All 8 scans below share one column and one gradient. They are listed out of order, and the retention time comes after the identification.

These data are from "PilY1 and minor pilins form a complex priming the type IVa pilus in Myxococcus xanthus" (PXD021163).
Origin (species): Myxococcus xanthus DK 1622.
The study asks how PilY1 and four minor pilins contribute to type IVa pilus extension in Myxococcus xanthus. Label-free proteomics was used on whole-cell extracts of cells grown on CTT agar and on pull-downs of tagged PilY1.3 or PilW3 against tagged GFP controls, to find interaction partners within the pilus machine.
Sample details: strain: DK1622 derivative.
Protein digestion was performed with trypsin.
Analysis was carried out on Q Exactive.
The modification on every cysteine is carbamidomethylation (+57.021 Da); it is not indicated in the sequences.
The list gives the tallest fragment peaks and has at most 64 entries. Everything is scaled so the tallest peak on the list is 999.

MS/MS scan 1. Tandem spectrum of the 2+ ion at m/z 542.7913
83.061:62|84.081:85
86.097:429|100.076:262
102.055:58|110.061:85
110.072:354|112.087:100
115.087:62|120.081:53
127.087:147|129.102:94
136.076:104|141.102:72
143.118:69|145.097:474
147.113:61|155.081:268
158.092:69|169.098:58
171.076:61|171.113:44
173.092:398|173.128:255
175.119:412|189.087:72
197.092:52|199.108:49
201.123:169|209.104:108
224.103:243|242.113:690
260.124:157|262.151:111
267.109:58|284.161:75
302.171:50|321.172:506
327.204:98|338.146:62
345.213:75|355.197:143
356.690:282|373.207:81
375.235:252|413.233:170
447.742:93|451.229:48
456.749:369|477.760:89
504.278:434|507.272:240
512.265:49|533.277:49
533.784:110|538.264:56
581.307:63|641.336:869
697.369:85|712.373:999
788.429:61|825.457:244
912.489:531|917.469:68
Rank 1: ATSLAHELSR, probability 0.99
Interpreted peaks:
m/z 712.373: y6+
m/z 641.336: y5+
m/z 242.113: b3-H2O+
m/z 912.489: y8+
m/z 321.172: y5++
m/z 145.097: a2+
m/z 504.278: y4+
m/z 86.097: immonium L/I
m/z 175.119: y1+
m/z 173.092: b2+
m/z 456.749: y8++
m/z 110.072: immonium H
m/z 356.690: y6++
m/z 155.081: b2-H2O+
m/z 173.128: int. SL-CO
m/z 375.235: y3+
m/z 825.457: y7+
m/z 507.272: y9++
m/z 413.233: y7++
m/z 201.123: int. SL
m/z 260.124: b3+
m/z 355.197: b4-H2O+
m/z 262.151: y2+
m/z 533.784: p-H2O++
m/z 209.104: int. AH
m/z 112.087: immonium R-NH3
m/z 447.742: y8-H2O++
m/z 373.207: b4+
m/z 345.213: a4+
m/z 284.161: int. TSL-H2O
m/z 189.087: int. TS
m/z 158.092: y1-NH3+
m/z 581.307: b6+
m/z 338.146: int. AHE
m/z 171.076: int. TS-H2O
m/z 267.109: int. HE
m/z 102.055: immonium E
m/z 302.171: int. TSL
m/z 451.229: int. LAHE
RT: 21.9 min

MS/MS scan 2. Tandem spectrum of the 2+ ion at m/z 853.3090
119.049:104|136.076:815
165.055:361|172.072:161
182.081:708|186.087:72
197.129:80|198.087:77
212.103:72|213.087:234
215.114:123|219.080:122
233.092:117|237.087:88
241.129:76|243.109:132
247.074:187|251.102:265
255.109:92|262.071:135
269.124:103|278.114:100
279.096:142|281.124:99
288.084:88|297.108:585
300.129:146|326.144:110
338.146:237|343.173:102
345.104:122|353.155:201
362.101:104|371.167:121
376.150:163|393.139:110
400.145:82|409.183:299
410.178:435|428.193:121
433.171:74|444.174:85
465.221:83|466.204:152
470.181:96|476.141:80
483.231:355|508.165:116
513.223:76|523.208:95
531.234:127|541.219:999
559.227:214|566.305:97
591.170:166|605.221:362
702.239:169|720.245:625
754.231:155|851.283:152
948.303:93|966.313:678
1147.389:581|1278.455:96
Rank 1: GGGAGAGMPDYGGDDMDY, probability 0.99
Interpreted peaks:
m/z 541.219: b8-H2O+
m/z 136.076: immonium Y
m/z 182.081: y1+
m/z 297.108: y2+
m/z 1147.389: y10+
m/z 410.178: b7-H2O+
m/z 605.221: int. PDYGGD
m/z 213.087: int. PD
m/z 559.227: b8+
m/z 353.155: b6-H2O+
m/z 247.074: int. DM
m/z 376.150: int. PDY
m/z 172.072: b3+
m/z 754.231: y7-H2O+
m/z 300.129: b5+
m/z 279.096: y2-H2O+
m/z 243.109: b4+
m/z 531.234: a8+
m/z 215.114: a4+
m/z 219.080: int. DM-CO
m/z 345.104: int. GGDD
m/z 428.193: b7+
m/z 371.167: b6+
m/z 393.139: int. DYGG
m/z 362.101: int. DDM
m/z 343.173: a6+
m/z 278.114: int. YGG
m/z 288.084: int. GDD
m/z 433.171: int. PDYG
m/z 186.087: int. GGA
RT: 54.7 min

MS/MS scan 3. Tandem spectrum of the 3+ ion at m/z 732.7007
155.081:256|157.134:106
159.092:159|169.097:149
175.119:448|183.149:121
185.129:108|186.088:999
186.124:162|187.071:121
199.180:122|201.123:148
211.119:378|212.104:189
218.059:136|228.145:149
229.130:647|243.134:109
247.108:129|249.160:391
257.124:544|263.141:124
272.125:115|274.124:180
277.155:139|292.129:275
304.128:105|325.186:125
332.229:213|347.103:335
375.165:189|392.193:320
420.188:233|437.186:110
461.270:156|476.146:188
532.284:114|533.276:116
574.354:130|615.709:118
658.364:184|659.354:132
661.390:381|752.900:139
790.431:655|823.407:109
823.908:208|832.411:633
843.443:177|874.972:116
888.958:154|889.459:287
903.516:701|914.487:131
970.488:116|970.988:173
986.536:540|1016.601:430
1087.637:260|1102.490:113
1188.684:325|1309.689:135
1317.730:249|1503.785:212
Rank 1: GAGAYICGEETALLESLEGKK, probability 0.99
Interpreted peaks:
m/z 186.088: b3+
m/z 903.516: y8+
m/z 790.431: y7+
m/z 229.130: a4+
m/z 832.411: y15++
m/z 257.124: b4+
m/z 1016.601: y9+
m/z 249.160: int. YI-CO
m/z 661.390: y6+
m/z 347.103: int. CGE
m/z 1188.684: y11+
m/z 392.193: a5+
m/z 889.459: y16++ isotope
m/z 292.129: int. GAY
m/z 1087.637: y10+
m/z 1317.730: y12+
m/z 420.188: b5+
m/z 332.229: y3+
m/z 1503.785: y14+
m/z 823.908: y15-NH3++
m/z 476.146: int. CGEE
m/z 274.124: int. IC
m/z 970.988: y17++ isotope
m/z 186.124: int. GK
m/z 461.270: y4+
m/z 888.958: y16++
m/z 201.123: int. SL
m/z 277.155: int. YI
m/z 218.059: int. CG
m/z 574.354: y5+
m/z 187.071: int. GE
m/z 970.488: y17++
m/z 533.276: b6+
m/z 437.186: int. YIC
m/z 243.134: int. LE
m/z 823.407: y15-H2O++
m/z 185.129: int. AL
m/z 157.134: int. AL-CO
RT: 89.7 min

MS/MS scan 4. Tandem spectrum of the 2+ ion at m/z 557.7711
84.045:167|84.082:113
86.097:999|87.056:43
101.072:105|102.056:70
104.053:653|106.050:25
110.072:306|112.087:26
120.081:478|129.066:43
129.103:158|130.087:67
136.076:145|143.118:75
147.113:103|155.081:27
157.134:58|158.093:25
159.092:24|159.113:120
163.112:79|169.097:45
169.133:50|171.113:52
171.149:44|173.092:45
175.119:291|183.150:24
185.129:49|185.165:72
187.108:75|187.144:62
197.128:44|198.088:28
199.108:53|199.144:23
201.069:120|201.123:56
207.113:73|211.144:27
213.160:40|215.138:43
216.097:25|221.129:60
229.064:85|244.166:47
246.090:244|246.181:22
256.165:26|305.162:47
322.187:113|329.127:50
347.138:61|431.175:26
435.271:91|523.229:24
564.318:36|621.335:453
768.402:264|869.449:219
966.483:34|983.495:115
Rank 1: MNTFGELFR, probability 0.99
Interpreted peaks:
m/z 86.097: immonium L/I
m/z 104.053: immonium M
m/z 120.081: immonium F
m/z 621.335: y5+
m/z 175.119: y1+
m/z 768.402: y6+
m/z 246.090: b2+
m/z 869.449: y7+
m/z 84.045: immonium E-H2O
m/z 983.495: y8+
m/z 322.187: y2+
m/z 435.271: y3+
m/z 229.064: b2-NH3+
m/z 102.056: immonium E
m/z 347.138: b3+
m/z 329.127: b3-H2O+
m/z 305.162: y2-NH3+
m/z 87.056: immonium N
m/z 564.318: y4+
m/z 198.088: int. NT-H2O
m/z 112.087: immonium R-NH3
m/z 158.093: y1-NH3+
m/z 216.097: int. NT
RT: 70.9 min

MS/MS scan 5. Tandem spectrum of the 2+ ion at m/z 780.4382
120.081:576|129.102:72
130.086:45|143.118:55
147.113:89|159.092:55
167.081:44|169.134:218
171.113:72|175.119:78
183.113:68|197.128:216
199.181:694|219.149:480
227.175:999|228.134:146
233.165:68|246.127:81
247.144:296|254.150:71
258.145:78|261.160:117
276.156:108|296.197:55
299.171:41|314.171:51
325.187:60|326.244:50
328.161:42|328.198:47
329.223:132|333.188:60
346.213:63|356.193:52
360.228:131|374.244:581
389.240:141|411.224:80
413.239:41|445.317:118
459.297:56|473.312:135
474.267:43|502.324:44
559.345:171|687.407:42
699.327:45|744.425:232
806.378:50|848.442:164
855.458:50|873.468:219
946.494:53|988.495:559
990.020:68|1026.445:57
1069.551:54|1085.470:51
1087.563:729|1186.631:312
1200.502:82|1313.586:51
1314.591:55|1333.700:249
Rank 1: LLFVVDEGQGLIEK, probability 0.99
Interpreted peaks:
m/z 227.175: b2+
m/z 1087.563: y10+
m/z 199.181: a2+
m/z 374.244: b3+
m/z 120.081: immonium F
m/z 988.495: y9+
m/z 219.149: int. FV-CO
m/z 1186.631: y11+
m/z 247.144: int. FV
m/z 1333.700: y12+
m/z 744.425: y7+
m/z 873.468: b8+
m/z 559.345: y5+
m/z 389.240: y3+
m/z 473.312: b4+
m/z 360.228: int. LFV
m/z 445.317: a4+
m/z 261.160: int. LF
m/z 276.156: y2+
m/z 147.113: y1+
m/z 258.145: y2-H2O+
m/z 171.113: int. GL
m/z 129.102: y1-H2O+
m/z 233.165: int. LF-CO
m/z 346.213: int. FVV
m/z 459.297: int. LFVV
m/z 143.118: int. GL-CO
m/z 1069.551: y10-H2O+
m/z 314.171: int. VVD
m/z 855.458: b8-H2O+
m/z 130.086: y1-NH3+
m/z 502.324: y4+
m/z 687.407: b6+
m/z 413.239: int. GLIE
Probably mixed in: AGVAGAPVVDWLDYDTHYTER, charge 3, m/z 779.04; its peaks: y1+ 175.119, b3+ 228.134, b4+ 299.171, b5+ 356.193, y6+ 806.378
RT: 83.8 min

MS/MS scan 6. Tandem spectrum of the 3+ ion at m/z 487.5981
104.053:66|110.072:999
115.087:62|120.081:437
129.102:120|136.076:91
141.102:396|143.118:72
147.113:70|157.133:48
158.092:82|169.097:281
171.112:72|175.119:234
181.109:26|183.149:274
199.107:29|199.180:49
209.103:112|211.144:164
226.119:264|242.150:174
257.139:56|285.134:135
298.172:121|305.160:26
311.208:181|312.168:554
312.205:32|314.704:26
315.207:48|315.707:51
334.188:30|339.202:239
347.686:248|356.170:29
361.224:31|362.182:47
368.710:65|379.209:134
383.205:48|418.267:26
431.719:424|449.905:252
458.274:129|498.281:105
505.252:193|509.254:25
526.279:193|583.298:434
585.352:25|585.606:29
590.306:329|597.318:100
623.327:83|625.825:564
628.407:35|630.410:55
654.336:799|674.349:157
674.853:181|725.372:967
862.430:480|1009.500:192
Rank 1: LPAGLFHAAGFGFR, probability 0.99
Interpreted peaks:
m/z 110.072: immonium H
m/z 725.372: y7+
m/z 654.336: y6+
m/z 625.825: y12++
m/z 862.430: y8+
m/z 120.081: immonium F
m/z 583.298: y5+
m/z 431.719: y8++
m/z 141.102: int. PA-CO
m/z 590.306: y11++
m/z 169.097: int. PA
m/z 183.149: a2+
m/z 226.119: int. PAG
m/z 449.905: y13+++
m/z 339.202: b4+
m/z 175.119: y1+
m/z 526.279: y4+
m/z 505.252: y9++
m/z 1009.500: y9+
m/z 674.853: y13++ isotope
m/z 311.208: a4+
m/z 242.150: int. AGL
m/z 211.144: b2+
m/z 674.349: y13++
m/z 285.134: int. FH
m/z 379.209: y3+
m/z 209.103: int. HA
m/z 623.327: int. PAGLFH
m/z 158.092: y1-NH3+
m/z 171.112: int. GL
m/z 143.118: int. GL-CO
m/z 368.710: b7++
m/z 257.139: int. FH-CO
m/z 362.182: y3-NH3+
m/z 356.170: int. FHA
m/z 305.160: y2-NH3+
m/z 181.109: int. HA-CO
m/z 509.254: y4-NH3+
RT: 77.6 min

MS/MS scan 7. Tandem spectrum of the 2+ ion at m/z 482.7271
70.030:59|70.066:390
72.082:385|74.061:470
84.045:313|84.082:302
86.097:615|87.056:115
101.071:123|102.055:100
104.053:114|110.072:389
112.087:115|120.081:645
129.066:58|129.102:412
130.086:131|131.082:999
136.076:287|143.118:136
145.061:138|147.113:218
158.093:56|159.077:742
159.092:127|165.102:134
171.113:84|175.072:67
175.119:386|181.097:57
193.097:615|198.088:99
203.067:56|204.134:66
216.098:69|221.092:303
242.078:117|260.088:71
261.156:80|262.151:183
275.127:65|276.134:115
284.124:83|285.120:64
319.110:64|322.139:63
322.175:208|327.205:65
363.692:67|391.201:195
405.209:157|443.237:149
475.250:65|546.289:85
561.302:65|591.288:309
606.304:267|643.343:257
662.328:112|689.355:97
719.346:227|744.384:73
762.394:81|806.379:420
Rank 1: SASGAWTER, probability 0.99
Interpreted peaks:
m/z 131.082: a2+
m/z 159.077: b2+
m/z 74.061: immonium T
m/z 806.379: y7+
m/z 175.119: y1+
m/z 84.045: immonium E-H2O
m/z 591.288: y4+
m/z 719.346: y6+
m/z 405.209: y3+
m/z 159.092: immonium W
m/z 112.087: immonium R-NH3
m/z 662.328: y5+
m/z 102.055: immonium E
m/z 198.088: int. ASG-H2O
m/z 216.098: int. ASG
m/z 285.120: b4-H2O+
m/z 158.093: y1-NH3+
RT: 16.5 min

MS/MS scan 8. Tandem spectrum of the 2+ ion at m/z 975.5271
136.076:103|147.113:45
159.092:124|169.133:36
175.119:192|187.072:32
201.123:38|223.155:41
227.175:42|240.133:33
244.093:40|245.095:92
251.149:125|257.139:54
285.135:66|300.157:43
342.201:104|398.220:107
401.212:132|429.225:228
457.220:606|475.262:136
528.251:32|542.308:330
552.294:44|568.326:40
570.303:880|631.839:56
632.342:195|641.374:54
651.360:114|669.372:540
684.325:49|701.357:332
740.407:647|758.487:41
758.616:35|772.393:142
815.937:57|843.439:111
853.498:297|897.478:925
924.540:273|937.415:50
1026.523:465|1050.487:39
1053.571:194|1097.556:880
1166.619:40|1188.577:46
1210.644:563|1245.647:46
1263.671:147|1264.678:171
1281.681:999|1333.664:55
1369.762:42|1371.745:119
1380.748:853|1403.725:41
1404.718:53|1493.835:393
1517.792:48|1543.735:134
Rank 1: TAFHLVALAEPVPEAQTR, probability 0.99
Interpreted peaks:
m/z 1281.681: y12+
m/z 897.478: y8+
m/z 570.303: b5+
m/z 1097.556: y10+
m/z 1380.748: y13+
m/z 740.407: b7+
m/z 457.220: b4+
m/z 1210.644: y11+
m/z 669.372: b6+
m/z 1026.523: y9+
m/z 1493.835: y14+
m/z 701.357: y6+
m/z 542.308: a5+
m/z 853.498: b8+
m/z 429.225: a4+
m/z 632.342: y12-H2O++
m/z 1053.571: b10+
m/z 175.119: y1+
m/z 1264.678: y12-H2O+ isotope
m/z 1263.671: y12-H2O+
m/z 475.262: y4+
m/z 251.149: int. HL
m/z 651.360: b6-H2O+
m/z 398.220: int. FHL
m/z 285.135: int. FH
m/z 257.139: int. FH-CO
m/z 641.374: a6+
m/z 684.325: y6-NH3+
m/z 552.294: b5-H2O+
m/z 223.155: int. HL-CO
RT: 69.3 min